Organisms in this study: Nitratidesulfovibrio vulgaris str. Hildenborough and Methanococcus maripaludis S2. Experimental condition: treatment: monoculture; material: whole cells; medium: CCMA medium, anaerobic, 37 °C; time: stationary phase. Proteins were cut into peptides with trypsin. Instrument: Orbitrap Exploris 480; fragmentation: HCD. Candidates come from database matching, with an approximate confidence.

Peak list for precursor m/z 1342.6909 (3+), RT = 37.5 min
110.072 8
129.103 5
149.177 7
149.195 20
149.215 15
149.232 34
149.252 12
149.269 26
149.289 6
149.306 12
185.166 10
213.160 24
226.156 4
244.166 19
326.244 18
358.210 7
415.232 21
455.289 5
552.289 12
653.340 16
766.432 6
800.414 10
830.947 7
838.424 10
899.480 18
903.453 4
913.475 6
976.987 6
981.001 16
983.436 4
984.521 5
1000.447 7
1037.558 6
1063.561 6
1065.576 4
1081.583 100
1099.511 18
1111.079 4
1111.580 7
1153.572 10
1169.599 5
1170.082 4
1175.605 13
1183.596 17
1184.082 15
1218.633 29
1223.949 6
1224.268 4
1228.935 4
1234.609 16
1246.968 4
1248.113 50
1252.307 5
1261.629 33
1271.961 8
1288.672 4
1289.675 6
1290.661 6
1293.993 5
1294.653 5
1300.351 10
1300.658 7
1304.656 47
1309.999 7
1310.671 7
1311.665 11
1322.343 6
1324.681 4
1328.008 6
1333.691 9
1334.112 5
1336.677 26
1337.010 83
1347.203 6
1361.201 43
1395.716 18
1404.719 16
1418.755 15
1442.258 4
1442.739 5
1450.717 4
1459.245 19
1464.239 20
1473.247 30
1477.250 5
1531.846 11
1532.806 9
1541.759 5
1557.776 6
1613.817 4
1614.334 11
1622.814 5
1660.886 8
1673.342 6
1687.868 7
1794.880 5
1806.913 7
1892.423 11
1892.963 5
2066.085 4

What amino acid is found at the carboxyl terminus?
The residue is lysine (K).

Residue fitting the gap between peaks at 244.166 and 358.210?
Spacing 114.044 -> asparagine (N), residue mass 114.043.

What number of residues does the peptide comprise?
The peptide has 34 residues.

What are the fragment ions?
244.166: y2 +PK, 358.210: y3 +N, 415.232: y4 +G, 552.289: y5 +H, 653.340: y6 +T, 800.414: y7 +F, 913.475: y8 +L, 984.521: y9 +A, 1081.583: y10 +P, 1218.633: y11 +H, 1418.755: y13 +IS, 1531.846: y14 +L, 766.432: y14 2+, 1660.886: y15 +E, 830.947: y15 2+, 899.480: y16 2+ +H, 981.001: y17 2+ +Y, 1037.558: y18 2+ +I, 1111.079: y19 2+ +F, 1175.605: y20 2+ +E, 213.160: b2 +VL, 326.244: b3 +I, 903.453: b15 2+, 976.987: b16 2+ +F, 2066.085: b17 +I, 1183.596: b19 2+ +YH, 1248.113: b20 2+ +E, 1304.656: b21 2+ +L, 1361.201: b22 2+ +I, 1404.719: b23 2+ +S, 1473.247: b24 2+ +H, 1613.817: b27 2+ +PAL, 129.103: y1-H2O, 226.156: y2-H2O, 1063.561: y10-H2O, 1395.716: b23-H2O 2+, 1464.239: b24-H2O 2+, 185.166: a2, 1336.677: precursor-H2O 3+, 1337.010: precursor-NH3 3+, 110.072: imm H, 1111.580: y19 2+ iso1

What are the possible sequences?
VLILENTYQTTERDEFIYHELISHPALFTHGNPK
Match confidence: very strong, 99%